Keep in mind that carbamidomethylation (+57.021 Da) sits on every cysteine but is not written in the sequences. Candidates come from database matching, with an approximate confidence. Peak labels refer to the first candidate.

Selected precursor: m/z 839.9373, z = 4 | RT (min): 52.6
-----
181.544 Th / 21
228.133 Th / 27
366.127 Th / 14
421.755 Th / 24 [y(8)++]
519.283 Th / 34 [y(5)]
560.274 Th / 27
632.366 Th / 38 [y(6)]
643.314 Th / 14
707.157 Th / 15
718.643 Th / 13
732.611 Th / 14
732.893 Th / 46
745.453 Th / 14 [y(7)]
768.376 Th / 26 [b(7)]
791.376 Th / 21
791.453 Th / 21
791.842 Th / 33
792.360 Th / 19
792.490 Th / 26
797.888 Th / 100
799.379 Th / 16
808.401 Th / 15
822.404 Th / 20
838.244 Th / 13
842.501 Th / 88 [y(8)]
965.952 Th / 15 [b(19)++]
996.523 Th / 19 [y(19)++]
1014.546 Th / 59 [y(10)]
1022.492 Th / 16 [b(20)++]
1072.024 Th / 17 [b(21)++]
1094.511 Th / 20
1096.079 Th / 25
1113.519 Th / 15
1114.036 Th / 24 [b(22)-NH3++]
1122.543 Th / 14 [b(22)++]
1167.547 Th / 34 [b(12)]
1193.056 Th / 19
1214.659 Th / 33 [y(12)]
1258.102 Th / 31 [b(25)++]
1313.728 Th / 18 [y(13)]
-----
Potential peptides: {"SPGCRPLPSAGSPTPTTHEIVTVGDPLLSSGLR": "90%"}
Elemental formula: C144H238N42O48S
Monoisotopic mass: 3355.7194 Da
Error: +0.2 ppm
Explained intensity: 48%
Bond coverage: 12 of 32
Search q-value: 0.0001
Protein match: Histone-lysine N-methyltransferase 2A (KMT2A, Q03164)
Location: 2156-2188
Precursor neutral mass: 3355.720 Da

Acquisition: The specimen is from Homo sapiens. Experimental condition: strain: JVM2; material: nuclear protein extract; genotype: BioID2-SOX11 fusion; treatment: doxycycline 0.1 ug/mL and biotin 50 uM; time: 24 h; extract: streptavidin pull-down of biotinylated proteins. Proteolysis was carried out with trypsin. Fragment spectra were generated by HCD and measured on Orbitrap Fusion Lumos.